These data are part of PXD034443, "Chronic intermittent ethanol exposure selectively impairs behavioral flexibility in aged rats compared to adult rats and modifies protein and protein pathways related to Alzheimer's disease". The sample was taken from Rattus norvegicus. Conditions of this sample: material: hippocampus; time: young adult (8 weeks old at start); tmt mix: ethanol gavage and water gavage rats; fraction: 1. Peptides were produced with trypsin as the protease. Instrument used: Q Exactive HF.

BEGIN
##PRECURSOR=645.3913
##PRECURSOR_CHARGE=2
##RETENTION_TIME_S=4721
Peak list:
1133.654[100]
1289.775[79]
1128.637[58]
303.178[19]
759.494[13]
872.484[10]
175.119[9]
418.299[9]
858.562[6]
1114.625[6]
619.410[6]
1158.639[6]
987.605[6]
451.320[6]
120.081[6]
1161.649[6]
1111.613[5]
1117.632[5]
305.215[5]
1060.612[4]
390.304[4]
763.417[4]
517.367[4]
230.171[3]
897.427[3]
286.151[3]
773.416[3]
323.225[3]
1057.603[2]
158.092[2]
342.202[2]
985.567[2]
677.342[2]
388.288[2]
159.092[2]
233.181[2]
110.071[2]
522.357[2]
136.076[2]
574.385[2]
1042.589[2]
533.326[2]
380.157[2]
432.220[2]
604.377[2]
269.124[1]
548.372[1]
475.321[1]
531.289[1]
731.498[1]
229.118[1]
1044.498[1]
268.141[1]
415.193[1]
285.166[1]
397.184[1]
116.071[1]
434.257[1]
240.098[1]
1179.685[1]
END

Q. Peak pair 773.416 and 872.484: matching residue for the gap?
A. The match is valine (V): gap 99.068, residue mass 99.068.

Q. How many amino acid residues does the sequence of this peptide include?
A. The peptide has 8 residues.

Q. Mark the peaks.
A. y1 +R at 175.119; y2 +Q at 303.178; y3 +E at 432.220; y4 +V at 531.289; y6 +EL at 773.416; y7 +V at 872.484; b1 +(tmtpro)-I at 418.299; b2 +V at 517.367; b4 +EL at 759.494; b5 +V at 858.562; b6 +E at 987.605; y1-NH3 at 158.092; y2-H2O at 285.166; y2-NH3 at 286.151; y3-NH3 at 415.193; a1 at 390.304; a4 at 731.498; parent at 1289.775; int(VEL) at 342.202; cleaved tag at 305.215

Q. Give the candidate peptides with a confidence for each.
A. (tmtpro)-IVELVEQR
Confidence in the match: very high

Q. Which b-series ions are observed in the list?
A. b1, b2, b4, b5 and b6.